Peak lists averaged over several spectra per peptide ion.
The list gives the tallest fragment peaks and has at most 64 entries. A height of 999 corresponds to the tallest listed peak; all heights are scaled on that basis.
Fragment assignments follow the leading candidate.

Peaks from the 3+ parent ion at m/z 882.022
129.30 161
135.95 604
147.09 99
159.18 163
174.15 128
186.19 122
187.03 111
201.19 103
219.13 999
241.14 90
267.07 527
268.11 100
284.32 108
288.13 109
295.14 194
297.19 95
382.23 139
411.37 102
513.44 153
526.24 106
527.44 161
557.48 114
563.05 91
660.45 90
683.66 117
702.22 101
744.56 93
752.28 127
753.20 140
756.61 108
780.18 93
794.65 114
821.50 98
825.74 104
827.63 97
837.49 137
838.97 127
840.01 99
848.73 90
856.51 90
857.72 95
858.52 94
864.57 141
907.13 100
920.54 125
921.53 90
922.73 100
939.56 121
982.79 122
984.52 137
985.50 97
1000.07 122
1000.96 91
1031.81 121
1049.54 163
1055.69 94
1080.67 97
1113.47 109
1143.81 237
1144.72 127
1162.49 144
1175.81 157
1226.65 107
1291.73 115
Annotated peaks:
- 147.09: y1 +K
- 284.32: y2 +H
- 527.44: y4 +EN
- 837.49: y6 +YM(+15.99)
- 984.52: y7 +M(+15.99)
- 1113.47: y8 +E
- 557.48: y8^2
- 1226.65: y9 +L
- 939.56: y14^2
- 1175.81: y19^2
- 295.14: b2 +YM
- 382.23: b3 +S
- 267.07: a2
- 985.50: y7+i
Peptide candidates:
1. YMSAEGQYTEEELEM(+15.99)YM(+15.99)ENHK: 0.99
Modified residues: oxidation on M15 and oxidation on M17
Chemical formula: C111H162N26O43S3
Share of listed intensity explained: 24%
Order taken from the database: Y1-M2, A4-Q7, Y8-E12, Y16-M17, E18-N19

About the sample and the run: The origin of the sample is Zea mays. Fragmentation = HCD. Fragment m/z values are accurate only to about 0.5.